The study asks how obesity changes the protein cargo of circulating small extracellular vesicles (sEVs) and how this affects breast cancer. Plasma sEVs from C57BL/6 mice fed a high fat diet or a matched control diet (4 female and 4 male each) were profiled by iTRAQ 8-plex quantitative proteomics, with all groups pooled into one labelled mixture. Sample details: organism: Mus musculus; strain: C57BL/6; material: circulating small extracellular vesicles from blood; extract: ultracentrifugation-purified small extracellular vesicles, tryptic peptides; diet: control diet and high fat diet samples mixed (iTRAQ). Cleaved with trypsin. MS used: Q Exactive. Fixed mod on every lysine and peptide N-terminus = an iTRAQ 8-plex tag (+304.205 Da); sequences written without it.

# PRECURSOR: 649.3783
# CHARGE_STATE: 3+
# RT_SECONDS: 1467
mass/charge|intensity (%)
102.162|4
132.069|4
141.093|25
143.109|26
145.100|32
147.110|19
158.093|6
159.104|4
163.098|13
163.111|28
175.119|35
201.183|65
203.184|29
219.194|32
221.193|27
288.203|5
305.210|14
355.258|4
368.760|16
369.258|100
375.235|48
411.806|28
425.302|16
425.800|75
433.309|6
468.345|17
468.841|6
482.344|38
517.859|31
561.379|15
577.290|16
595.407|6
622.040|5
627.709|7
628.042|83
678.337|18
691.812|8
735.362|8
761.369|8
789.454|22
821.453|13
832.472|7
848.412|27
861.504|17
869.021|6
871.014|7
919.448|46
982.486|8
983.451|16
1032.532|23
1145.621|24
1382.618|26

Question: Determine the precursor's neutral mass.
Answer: 1945.113 Da. Working: subtract the proton mass 1.00728 from the m/z, then multiply by 3.

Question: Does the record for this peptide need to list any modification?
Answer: Yes, it bears oxidation on M6.

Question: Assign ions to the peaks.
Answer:
ion	m/z
y1-NH3	158.093
y1	175.119
y2	288.203
whole tag	305.210
b1++	369.258
y3	375.235
b2++	425.800
b3++	482.344
b4++	517.859
b5++	561.379
y5	577.290
precursor-CH4SO+++	628.042
y6	678.337
b10-NH3++	821.453
y8-CH4SO	848.412
y9-CH4SO	919.448
y9	983.451
y10-CH4SO	1032.532
y11-CH4SO	1145.621

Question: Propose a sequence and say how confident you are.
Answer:
1) KLIASM(+15.99)TSDSLR 0.99

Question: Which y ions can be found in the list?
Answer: y1, y2, y3, y5, y6 and y9.

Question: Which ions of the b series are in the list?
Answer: b1, b2, b3, b4 and b5.

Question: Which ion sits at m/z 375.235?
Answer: The annotation at m/z 375.235 is y3, which stands for the last 3 residues (SLR), charge 1+.

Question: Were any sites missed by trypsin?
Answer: 1 missed, following K1.